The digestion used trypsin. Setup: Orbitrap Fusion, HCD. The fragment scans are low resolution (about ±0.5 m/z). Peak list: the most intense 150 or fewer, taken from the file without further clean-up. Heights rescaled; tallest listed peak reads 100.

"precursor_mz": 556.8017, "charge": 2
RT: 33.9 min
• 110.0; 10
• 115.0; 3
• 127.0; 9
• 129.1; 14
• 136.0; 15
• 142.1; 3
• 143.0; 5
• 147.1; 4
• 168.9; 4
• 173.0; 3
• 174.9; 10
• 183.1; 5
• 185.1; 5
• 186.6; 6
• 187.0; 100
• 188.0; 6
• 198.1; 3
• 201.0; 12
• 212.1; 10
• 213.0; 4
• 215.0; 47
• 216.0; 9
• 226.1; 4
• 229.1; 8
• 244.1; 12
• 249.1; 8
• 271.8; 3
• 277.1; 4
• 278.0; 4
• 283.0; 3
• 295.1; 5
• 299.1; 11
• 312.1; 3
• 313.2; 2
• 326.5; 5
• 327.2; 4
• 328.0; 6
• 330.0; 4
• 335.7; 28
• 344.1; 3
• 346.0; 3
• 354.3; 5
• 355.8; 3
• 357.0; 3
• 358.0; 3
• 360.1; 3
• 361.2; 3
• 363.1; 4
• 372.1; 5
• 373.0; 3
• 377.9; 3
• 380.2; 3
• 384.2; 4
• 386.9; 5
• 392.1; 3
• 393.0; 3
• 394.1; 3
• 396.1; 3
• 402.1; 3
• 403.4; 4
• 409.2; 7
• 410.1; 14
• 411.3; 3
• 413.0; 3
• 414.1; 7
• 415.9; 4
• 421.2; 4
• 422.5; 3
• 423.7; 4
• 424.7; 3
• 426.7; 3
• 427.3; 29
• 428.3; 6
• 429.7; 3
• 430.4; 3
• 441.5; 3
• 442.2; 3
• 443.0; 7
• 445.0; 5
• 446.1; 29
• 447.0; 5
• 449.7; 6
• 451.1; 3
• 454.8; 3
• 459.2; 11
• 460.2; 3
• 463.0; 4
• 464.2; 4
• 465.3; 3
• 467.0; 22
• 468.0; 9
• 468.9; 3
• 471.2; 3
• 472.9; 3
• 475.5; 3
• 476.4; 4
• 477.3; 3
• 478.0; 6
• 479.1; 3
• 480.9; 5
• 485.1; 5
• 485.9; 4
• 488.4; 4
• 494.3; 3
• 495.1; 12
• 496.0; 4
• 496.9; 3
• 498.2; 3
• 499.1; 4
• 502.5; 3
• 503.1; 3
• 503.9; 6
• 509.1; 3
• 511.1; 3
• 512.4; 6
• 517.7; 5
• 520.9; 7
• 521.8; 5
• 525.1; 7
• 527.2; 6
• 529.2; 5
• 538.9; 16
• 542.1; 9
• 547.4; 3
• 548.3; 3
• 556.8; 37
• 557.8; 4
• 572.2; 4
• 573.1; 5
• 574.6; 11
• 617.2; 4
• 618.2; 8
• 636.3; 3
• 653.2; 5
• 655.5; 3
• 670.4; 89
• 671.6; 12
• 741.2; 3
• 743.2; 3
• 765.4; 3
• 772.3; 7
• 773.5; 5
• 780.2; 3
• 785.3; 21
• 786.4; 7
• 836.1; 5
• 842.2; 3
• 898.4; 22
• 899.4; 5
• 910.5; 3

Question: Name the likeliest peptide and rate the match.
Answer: {"DVLDPNSKPK": "near certain, 99%"}

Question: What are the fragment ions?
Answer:
y1	147.1
y2	244.1
y4	459.2
y6	670.4
y6^2	335.7
y7	785.3
y8	898.4
b2	215.0
b7	741.2
y1-18	129.1
b6-18	636.3
a2	187.0
y4+i	460.2
y7+i	786.4
y8+i	899.4

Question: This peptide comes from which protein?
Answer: Probable UDP-N-acetylglucosamine--peptide N-acetylglucosaminyltransferase SEC (SEC, Q9M8Y0), residues 749 to 758 (shared; other genes: 3).